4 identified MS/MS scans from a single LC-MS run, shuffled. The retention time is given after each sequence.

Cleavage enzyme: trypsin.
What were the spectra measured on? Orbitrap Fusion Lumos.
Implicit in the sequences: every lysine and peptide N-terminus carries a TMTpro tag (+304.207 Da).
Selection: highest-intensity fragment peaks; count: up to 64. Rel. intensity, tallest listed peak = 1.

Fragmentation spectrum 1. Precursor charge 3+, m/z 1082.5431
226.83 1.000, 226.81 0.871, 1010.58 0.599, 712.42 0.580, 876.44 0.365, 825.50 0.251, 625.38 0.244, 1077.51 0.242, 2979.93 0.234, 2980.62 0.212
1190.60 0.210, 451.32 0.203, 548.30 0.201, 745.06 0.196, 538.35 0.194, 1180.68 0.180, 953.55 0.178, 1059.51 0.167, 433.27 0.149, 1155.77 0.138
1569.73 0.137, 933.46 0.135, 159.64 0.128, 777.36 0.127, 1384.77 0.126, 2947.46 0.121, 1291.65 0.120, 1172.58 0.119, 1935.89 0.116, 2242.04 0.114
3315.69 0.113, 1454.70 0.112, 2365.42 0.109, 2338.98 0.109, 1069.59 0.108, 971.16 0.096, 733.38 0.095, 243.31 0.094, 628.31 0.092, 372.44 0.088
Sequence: QN[+0.9840]GDGVGGSITYDYEGFGIGGAISSSK
Estimated confidence: 0.98
Peak labels: 433.27 = b1, 451.32 = y1, 538.35 = y2, 548.30 = b2, 625.38 = y3, 712.42 = y4, 777.36 = b5, 825.50 = y5, 876.44 = b6, 933.46 = b7, 953.55 = y7, 1010.58 = y8, 1059.51 = b9-H2O, 1077.51 = b9, 1172.58 = b10-H2O, 1180.68 = y10, 1190.60 = b10, 1291.65 = b11, 1384.77 = y12, 1454.70 = b12, 1569.73 = b13
Retention time: 81.5 min

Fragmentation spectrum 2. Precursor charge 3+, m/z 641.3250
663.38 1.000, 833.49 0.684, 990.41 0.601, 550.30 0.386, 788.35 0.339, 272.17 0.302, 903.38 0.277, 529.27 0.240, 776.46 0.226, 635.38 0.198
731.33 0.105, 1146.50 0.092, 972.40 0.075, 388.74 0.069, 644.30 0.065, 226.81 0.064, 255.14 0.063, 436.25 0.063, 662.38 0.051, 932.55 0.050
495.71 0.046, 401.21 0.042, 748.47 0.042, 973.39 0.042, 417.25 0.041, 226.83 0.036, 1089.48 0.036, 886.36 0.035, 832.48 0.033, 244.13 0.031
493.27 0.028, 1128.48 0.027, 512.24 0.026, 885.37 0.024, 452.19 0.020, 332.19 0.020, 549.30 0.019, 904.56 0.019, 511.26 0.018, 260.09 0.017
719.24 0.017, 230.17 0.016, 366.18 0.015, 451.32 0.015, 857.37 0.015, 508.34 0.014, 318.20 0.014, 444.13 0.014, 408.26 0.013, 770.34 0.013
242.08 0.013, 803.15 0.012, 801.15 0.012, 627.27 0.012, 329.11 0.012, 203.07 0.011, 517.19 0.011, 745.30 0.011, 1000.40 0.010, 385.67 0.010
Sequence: MGGLLGVSN[+0.9840]GSDQEPR
Estimated confidence: 0.99
Peak labels: 203.07 = SN[+0.9840] internal, 242.08 = SN[+0.9840]G-H2O internal, 244.13 = GVS internal, 255.14 = y2-NH3, 260.09 = SN[+0.9840]G internal, 272.17 = y2, 385.67 = y7-H2O++, 401.21 = y3, 408.26 = a1, 436.25 = b1, 452.19 = y8++, 493.27 = b2, 495.71 = y9++, 511.26 = y4-H2O, 512.24 = y4-NH3, 529.27 = y4, 550.30 = b3, 627.27 = y5-NH3, 635.38 = a4, 644.30 = y5, 663.38 = b4, 731.33 = y6, 748.47 = a5, 770.34 = y7-H2O, 776.46 = b5, 788.35 = y7, 833.49 = b6, 885.37 = y8-H2O, 886.36 = y8-NH3, 903.38 = y8, 904.56 = a7, 932.55 = b7, 972.40 = y9-H2O, 973.39 = y9-NH3, 990.41 = y9, 1089.48 = y10, 1128.48 = y11-H2O, 1146.50 = y11
Retention time: 67.1 min

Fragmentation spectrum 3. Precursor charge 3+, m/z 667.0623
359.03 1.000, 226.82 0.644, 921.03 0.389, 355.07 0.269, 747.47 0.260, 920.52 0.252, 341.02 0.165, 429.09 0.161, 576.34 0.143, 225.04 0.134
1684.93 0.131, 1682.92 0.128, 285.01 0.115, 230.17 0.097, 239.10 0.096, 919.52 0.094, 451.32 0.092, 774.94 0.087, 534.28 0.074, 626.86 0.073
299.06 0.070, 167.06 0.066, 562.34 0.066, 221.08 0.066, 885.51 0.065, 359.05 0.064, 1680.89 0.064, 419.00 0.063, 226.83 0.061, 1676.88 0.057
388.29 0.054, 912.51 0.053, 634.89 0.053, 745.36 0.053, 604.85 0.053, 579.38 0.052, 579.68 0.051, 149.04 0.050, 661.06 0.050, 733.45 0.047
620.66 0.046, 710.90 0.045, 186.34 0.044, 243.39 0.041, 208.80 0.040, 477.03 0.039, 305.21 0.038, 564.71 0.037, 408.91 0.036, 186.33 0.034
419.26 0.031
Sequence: NN[+0.9840]KGQTPAQK
Estimated confidence: 0.95
Peak labels: 305.21 = intact tag, 419.26 = b1, 451.32 = y1, 534.28 = b2, 576.34 = b5++, 579.38 = y2, 626.86 = b6++, 661.06 = prec-H2O+++, 710.90 = b8++, 733.45 = y8++, 747.47 = y4, 774.94 = b9++
Retention time: 35.9 min

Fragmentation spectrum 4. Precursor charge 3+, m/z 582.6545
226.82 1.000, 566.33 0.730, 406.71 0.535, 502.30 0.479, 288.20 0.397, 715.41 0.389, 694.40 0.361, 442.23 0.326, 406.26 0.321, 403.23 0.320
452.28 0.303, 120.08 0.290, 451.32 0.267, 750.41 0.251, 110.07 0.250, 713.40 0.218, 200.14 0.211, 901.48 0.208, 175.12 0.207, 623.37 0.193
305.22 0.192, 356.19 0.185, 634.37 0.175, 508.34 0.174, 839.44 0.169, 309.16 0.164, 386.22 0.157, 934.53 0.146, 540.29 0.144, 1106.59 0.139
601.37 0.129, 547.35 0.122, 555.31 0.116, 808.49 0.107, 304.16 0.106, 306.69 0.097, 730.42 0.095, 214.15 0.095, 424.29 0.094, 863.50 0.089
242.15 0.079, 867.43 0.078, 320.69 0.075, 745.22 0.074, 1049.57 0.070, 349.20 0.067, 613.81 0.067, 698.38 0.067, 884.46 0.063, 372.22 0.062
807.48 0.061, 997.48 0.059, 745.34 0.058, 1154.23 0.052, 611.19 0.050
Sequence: TPHGDAITVFDLR
Estimated confidence: 0.99
Peak labels: 110.07 = immonium H, 120.08 = immonium F, 175.12 = y1, 288.20 = y2, 305.22 = intact tag, 320.69 = b3++, 349.20 = b4++, 403.23 = y3, 406.26 = b1, 406.71 = b5++, 442.23 = b6++, 540.29 = b8-H2O++, 613.81 = y11-NH3++, 750.41 = y6, 863.50 = y7, 934.53 = y8, 1049.57 = y9, 1106.59 = y10
Retention time: 69.5 min